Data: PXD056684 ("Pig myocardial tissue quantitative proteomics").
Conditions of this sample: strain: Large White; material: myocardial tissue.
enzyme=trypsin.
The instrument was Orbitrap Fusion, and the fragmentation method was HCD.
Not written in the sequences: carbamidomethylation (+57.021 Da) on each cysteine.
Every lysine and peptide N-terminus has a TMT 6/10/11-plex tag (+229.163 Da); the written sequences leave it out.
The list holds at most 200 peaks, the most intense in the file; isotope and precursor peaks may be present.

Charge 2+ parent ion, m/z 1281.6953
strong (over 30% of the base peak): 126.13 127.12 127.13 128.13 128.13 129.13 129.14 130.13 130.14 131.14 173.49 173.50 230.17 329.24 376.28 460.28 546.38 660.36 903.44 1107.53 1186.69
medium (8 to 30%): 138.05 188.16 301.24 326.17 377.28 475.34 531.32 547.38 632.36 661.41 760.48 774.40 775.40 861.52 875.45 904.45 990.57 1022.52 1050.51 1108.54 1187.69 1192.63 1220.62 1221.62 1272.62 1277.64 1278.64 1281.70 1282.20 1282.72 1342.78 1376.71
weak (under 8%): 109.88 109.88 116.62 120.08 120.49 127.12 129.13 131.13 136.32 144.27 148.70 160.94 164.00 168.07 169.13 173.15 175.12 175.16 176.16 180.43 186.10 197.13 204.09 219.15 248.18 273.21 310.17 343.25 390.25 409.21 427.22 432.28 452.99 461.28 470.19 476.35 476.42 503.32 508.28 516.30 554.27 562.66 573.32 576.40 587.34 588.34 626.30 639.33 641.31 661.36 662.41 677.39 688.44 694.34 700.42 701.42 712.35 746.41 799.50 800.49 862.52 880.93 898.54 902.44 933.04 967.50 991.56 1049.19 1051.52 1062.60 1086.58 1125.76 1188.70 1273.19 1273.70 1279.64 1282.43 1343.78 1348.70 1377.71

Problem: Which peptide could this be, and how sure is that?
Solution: VMAENEFGIGVPVETVDAVK
Match confidence: near certain

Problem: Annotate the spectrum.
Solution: 120.08 [imm. F], 126.13 [reporter], 127.12 [reporter], 127.12 [reporter], 127.13 [reporter], 128.13 [reporter], 128.13 [reporter], 129.13 [reporter], 129.13 [reporter], 129.14 [reporter], 130.13 [reporter], 130.14 [reporter], 131.13 [reporter], 131.14 [reporter], 169.13 [int(VP-CO)], 197.13 [int(VP)], 230.17 [whole tag], 301.24 [a1], 326.17 [int(PVE)], 329.24 [b1], 376.28 [y1], 377.28 [y1 iso1], 427.22 [int(PVET)], 432.28 [a2], 460.28 [b2], 461.28 [b2 iso1], 475.34 [y2], 476.35 [y2 iso1], 503.32 [a3], 531.32 [b3], 546.38 [y3], 547.38 [y3 iso1], 632.36 [a4], 641.31 [int(PVETVD)], 660.36 [b4], 661.41 [y4], 662.41 [y4 iso1], 746.41 [a5], 760.48 [y5], 774.40 [b5], 775.40 [b5 iso1], 861.52 [y6], 862.52 [y6 iso1], 875.45 [a6], 903.44 [b6], 904.45 [b6 iso1], 990.57 [y7], 991.56 [y7 iso1], 1022.52 [a7], 1050.51 [b7], 1051.52 [b7 iso1], 1107.53 [b8], 1108.54 [b8 iso1], 1186.69 [y9], 1187.69 [y9 iso1], 1188.70 [y9 iso2], 1192.63 [a9], 1220.62 [b9], 1221.62 [b9 iso1], 1273.19 [parent-NH3++], 1277.64 [b10], 1278.64 [b10 iso1], 1279.64 [b10 iso2], 1281.70 [parent++], 1282.20 [parent++ iso1], 1342.78 [y11], 1343.78 [y11 iso1], 1376.71 [b11], 1377.71 [b11 iso1]

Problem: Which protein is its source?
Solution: Titin (A0A480SN35), residues 18964 to 18983 (other genes whose proteins hold it: 19).

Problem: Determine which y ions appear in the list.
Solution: y1, y2, y3, y4, y5, y6, y7, y9 and y11.